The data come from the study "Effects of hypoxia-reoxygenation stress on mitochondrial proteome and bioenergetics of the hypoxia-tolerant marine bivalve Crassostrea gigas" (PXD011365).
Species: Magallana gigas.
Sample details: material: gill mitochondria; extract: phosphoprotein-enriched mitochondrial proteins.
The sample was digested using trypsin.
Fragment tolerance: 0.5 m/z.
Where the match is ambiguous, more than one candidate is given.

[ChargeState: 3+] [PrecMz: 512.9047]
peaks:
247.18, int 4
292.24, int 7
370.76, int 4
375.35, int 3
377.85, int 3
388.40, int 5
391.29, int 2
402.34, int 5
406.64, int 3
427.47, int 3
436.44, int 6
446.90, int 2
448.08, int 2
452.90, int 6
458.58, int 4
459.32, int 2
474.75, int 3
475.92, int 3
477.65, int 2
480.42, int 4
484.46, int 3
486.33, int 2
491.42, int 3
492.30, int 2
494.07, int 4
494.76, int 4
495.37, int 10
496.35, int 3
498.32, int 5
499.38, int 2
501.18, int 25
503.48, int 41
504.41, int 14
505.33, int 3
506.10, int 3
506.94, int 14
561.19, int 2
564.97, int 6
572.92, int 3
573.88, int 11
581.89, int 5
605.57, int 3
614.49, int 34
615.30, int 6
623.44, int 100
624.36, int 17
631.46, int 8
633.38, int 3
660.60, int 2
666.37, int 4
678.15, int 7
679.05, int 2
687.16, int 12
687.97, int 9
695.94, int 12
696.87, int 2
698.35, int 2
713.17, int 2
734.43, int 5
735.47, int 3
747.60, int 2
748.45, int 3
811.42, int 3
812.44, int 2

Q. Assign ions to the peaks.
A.
292.24 b2+
375.35 y3+
391.29 b3+
506.94 parent-H2O+++
573.88 y9++
614.49 y10-H2O++
623.44 y10++
633.38 y5+
666.37 b5+
687.16 b11-H2O++ or y11++
695.94 b11++
734.43 y6+
735.47 y6+ 13C

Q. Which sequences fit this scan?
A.
1) YKVC(+57.02)DHTEEVEK (secure, 99%)

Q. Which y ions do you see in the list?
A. y3, y5, y6, y9 and y10.

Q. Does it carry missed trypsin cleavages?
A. Cleavage was missed after K2, for a total of 1.